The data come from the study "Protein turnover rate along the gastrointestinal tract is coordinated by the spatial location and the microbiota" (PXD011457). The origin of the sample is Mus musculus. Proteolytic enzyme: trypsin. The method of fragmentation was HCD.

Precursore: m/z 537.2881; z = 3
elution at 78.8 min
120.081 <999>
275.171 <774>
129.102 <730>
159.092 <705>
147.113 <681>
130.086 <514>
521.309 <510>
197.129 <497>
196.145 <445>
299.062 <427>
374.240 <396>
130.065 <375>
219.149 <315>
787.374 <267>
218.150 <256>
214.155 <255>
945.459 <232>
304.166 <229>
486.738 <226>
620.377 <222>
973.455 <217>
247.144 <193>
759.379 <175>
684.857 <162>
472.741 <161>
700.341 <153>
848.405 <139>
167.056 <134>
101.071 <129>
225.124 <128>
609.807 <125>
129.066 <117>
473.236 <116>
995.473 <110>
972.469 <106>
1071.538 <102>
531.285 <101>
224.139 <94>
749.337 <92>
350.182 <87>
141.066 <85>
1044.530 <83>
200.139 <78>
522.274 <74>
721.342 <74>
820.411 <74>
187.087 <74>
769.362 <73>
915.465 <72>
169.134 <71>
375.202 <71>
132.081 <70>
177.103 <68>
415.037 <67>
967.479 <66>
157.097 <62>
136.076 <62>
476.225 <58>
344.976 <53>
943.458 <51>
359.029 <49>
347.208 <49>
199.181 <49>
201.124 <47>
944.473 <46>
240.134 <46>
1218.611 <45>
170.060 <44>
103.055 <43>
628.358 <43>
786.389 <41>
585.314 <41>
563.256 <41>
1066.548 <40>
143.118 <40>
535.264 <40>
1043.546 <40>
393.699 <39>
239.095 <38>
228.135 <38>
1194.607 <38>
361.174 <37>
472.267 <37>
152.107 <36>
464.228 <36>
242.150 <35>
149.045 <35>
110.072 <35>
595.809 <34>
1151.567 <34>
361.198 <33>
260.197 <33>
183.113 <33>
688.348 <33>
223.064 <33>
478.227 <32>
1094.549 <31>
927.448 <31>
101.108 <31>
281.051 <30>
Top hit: QLGFRDSWVFVGAK
Confidence in the match: near certain, 99%
Monoisotopic mass: 1608.8413 Da | Mass error: +0.8 ppm | Organism: Mus musculus
Fragment matches:
101.071: a1
101.108: imm K
120.081: imm F
129.066: int(GA)
129.102: y1-H2O
130.086: y1-NH3
147.113: y1
157.097: int(VG)
159.092: imm W
200.139: y2-H2O
201.124: y2-NH3
214.155: a2
218.150: y2
219.149: int(VF-CO)
224.139: b2-H2O
225.124: b2-NH3
228.135: int(VGA)
242.150: b2
247.144: int(VF)
275.171: y3
304.166: int(FVG)
350.182: b6-H2O++
361.198: int(GFR)
374.240: y4
375.202: int(FVGA)
393.699: b7-H2O++
476.225: int(GFRD)
486.738: b8-H2O++
521.309: y5
531.285: p-H2O+++
585.314: b5-NH3
609.807: b10-H2O++
620.377: y6
684.857: y12++
688.348: b12-NH3++
700.341: b6-NH3
786.389: b7-H2O
787.374: b7-NH3
972.469: b8-H2O
973.455: b8-NH3
1071.538: b9-H2O
1218.611: b10-H2O